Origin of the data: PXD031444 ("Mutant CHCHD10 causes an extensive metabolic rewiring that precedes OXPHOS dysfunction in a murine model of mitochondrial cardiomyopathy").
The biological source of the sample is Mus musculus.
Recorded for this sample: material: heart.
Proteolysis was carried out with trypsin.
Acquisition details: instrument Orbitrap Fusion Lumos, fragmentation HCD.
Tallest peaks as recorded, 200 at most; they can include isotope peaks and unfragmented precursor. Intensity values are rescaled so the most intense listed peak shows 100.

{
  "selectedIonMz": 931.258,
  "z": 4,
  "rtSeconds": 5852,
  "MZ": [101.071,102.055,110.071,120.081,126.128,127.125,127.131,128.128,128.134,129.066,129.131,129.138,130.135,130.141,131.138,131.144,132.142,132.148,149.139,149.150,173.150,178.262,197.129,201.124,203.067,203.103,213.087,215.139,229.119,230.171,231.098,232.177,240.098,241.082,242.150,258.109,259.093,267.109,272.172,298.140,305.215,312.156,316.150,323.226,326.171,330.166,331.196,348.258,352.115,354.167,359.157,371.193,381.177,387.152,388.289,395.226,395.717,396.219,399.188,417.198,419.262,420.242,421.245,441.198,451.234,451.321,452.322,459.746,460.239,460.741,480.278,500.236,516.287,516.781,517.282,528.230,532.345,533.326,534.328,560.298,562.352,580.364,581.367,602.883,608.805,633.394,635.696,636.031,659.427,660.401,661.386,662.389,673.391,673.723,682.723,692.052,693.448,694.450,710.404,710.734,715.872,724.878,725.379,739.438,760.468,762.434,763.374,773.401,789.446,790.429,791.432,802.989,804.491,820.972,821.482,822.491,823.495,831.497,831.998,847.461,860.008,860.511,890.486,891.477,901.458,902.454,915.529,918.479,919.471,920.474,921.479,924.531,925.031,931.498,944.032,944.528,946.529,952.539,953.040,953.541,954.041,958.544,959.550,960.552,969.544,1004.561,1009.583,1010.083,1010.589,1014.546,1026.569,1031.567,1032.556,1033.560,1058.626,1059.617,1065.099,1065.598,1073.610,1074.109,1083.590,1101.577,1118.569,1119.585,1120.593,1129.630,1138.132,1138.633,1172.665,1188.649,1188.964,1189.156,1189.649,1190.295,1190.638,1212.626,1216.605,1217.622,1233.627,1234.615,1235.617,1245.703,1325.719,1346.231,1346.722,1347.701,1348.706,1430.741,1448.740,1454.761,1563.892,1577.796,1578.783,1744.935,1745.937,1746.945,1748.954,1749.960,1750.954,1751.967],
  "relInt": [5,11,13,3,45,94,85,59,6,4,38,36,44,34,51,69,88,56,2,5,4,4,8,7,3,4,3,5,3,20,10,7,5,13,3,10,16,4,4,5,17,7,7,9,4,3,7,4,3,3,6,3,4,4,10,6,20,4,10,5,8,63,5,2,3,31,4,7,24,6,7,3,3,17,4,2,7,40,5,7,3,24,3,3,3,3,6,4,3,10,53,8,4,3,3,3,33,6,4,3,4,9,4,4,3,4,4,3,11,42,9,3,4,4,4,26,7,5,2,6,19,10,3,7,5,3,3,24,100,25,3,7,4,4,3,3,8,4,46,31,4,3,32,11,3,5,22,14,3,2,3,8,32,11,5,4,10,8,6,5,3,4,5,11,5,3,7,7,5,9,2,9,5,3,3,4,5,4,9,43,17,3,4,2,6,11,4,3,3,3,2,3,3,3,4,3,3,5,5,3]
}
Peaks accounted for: 451.321 [y1 +K(+304.21)], 580.364 [y2 +E], 693.448 [y3 +L], 822.491 [y4 +E], 959.550 [y5 +H], 480.278 [y5(2+)], 1058.626 [y6 +V], 1172.665 [y7 +N], 802.989 [y8(2+) +K(+304.21)], 831.497 [y9(2+) +G], 860.008 [y10(2+) +G], 924.531 [y11(2+) +E], 953.040 [y12(2+) +G], 635.696 [y12(3+)], 1009.583 [y13(2+) +L], 673.391 [y13(3+)], 1073.610 [y14(2+) +Q], 1138.132 [y15(2+) +E], 1188.649 [y16(2+) +T], 1346.231 [y19(2+) +SDL], 419.262 [b1 +(+304.21)-N], 532.345 [b2 +L], 660.401 [b3 +Q], 789.446 [b4 +E], 918.479 [b5 +E], 1031.567 [b6 +I], 1233.627 [b8 +SD], 1346.722 [b9 +L], 562.352 [y2-H2O], 915.529 [y11-H2O(2+)], 944.032 [y12-H2O(2+)], 1065.099 [y14-NH3(2+)], 1129.630 [y15-NH3(2+)], 901.458 [b5-NH3], 1014.546 [b6-NH3], 1101.577 [b7-NH3], 1216.605 [b8-NH3], 1430.741 [b10-NH3], 890.486 [a5], 298.140 [int. ISD-H2O], 312.156 [int. EIS-H2O], 316.150 [int. ISD], 330.166 [int. EIS], 359.157 [int. TEQ], 371.193 [int. LQE], 387.152 [int. QEE], 417.198 [int. SDLT], 500.236 [int. LQEE], 101.071 [Q immonium], 102.055 [E immonium], 110.071 [H immonium], 305.215 [tag ion], 126.128 [reporter], 127.125 [reporter], 127.131 [reporter], 128.128 [reporter], 128.134 [reporter], 129.131 [reporter], 129.138 [reporter], 130.135 [reporter], 130.141 [reporter], 131.138 [reporter], 131.144 [reporter], 132.142 [reporter], 132.148 [reporter], 452.322 [y1 13C], 581.367 [y2 13C], 636.031 [y12(3+) 13C], 673.723 [y13(3+) 13C], 694.450 [y3 13C], 823.495 [y4 13C], 831.998 [y9(2+) 13C], 860.511 [y10(2+) 13C], 902.454 [b5-NH3 13C], 925.031 [y11(2+) 13C], 944.528 [y12-H2O(2+) 13C], 953.541 [y12(2+) 13C], 954.041 [y12(2+) 13C2], 960.552 [y5 13C], 1010.083 [y13(2+) 13C], 1010.589 [y13(2+) 13C2], 1065.598 [y14-NH3(2+) 13C], 1074.109 [y14(2+) 13C], 1138.633 [y15(2+) 13C], 1189.156 [y16(2+) 13C], 1189.649 [y16(2+) 13C2]
Top hit: (+304.21)-NLQEEISDLTEQLGEGGK(+304.21)NVHELEK(+304.21)
Probability correct: 99%
Modified residues: a TMTpro tag on the N-terminus, a TMTpro tag on K18 and a TMTpro tag on K25
Chemical formula: C142[13C]21H268N36[15N]6O55
Monoisotopic mass: 3720.9992 Da
Intensity explained: 58%
Bonds covered: 23 of 24
From protein: Myosin-6 (Myh6, Q02566)
Position in protein: 1506-1530
Precursor neutral mass: 3721.003 Da